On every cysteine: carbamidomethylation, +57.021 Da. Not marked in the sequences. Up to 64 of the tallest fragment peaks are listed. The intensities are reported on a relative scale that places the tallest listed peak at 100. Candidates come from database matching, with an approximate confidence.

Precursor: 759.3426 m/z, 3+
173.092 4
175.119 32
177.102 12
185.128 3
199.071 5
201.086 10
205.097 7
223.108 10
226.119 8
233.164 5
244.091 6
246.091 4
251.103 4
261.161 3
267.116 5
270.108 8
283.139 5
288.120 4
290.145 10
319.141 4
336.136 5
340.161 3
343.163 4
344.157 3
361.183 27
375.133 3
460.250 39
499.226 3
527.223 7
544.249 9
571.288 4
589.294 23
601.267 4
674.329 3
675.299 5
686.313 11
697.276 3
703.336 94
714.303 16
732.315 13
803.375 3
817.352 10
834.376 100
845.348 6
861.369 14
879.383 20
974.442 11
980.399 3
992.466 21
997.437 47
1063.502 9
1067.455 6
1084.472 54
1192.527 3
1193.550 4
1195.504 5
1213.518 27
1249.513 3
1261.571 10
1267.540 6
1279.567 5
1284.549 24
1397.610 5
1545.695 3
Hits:
1) GFGGPQGMFIAESYMNEVADR (0.99)
Mods: none; Chemical formula: C99H146N26O32S2; Theoretical neutral mass: 2275.0038 Da; Precursor error: +1.0 ppm; Intensity explained: 92%; Protein match: xanthine dehydrogenase (SMACR_04084, A0A8S8ZLZ7); Residues: 939-959
Ions assigned: int AE-CO (173.09); y1 (175.12); a2 (177.10); int IA (185.13); int AE (201.09); b2 (205.10); int SY-CO (223.11); int PQ (226.12); int FI-CO (233.16); int NE (244.09); int MN (246.09); int SY (251.10); int FI (261.16); int AES-H2O (270.11); int GPQ (283.14); int AES (288.12); y2 (290.15); b4 (319.14); int GMF (336.14); int GGPQ (340.16); y6-H2O++ (343.16); y3-NH3 (344.16); y3 (361.18); int MNE (375.13); y4 (460.25); y8++ (499.23); b6-NH3 (527.22); b6 (544.25); y5-H2O (571.29); y5 (589.29); b7 (601.27); int PQGMFI (674.33); y6-NH3 (686.31); y6 (703.34); b8-H2O (714.30); b8 (732.32); y7-NH3 (817.35); y7 (834.38); b9-H2O (861.37); b9 (879.38); b10 (992.47); y8 (997.44); b11 (1063.50); y9-NH3 (1067.46); y9 (1084.47); y10-H2O (1195.50); y10 (1213.52); b13-H2O (1261.57); b13 (1279.57); y11 (1284.55)

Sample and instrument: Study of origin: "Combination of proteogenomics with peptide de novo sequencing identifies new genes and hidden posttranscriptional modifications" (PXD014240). The sample under study is from Sordaria macrospora. Sample conditions: strain: R19027 (wild type); genotype: wild type; genome: PRJNA391581; material: mycelium; time: 7 days; medium: BMM liquid medium; method: trypsin digestion, pH 8. The protease used was trypsin.